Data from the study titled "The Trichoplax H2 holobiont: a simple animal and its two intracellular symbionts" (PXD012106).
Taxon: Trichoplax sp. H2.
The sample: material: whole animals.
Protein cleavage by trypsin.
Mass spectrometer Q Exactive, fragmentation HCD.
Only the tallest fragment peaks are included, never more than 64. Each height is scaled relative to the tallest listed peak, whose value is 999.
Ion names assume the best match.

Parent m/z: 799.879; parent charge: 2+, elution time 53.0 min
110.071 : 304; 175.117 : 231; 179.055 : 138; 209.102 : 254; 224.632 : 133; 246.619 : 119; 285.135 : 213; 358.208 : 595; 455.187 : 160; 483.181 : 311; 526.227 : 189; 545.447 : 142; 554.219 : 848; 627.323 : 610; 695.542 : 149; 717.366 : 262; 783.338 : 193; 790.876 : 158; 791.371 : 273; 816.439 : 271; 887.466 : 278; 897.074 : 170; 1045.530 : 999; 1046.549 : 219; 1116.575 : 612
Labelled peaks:
- 175.117: y1 +R
- 717.366: y6
- 816.439: y7 +V
- 887.466: y8 +A
- 1045.530: y10 +SA
- 1116.575: y11 +A
- 627.323: y12(2+) +H
- 483.181: b4
- 554.219: b5 +A
- 783.338: b8 +SAA
- 455.187: a4
- 526.227: a5
- 790.876: p-18(2+)
- 791.371: p-17(2+)
- 209.102: internal HA
- 110.071: imm(H)
Matches:
  SEEHASAAVNSLNNR (prob. 99%)
Explained intensity: 76%
Bond coverage: 7 of 14
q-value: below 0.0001
Source protein: Uncharacterized protein (TRIADDRAFT_33482, B3SCV1)
Position in protein: 120-134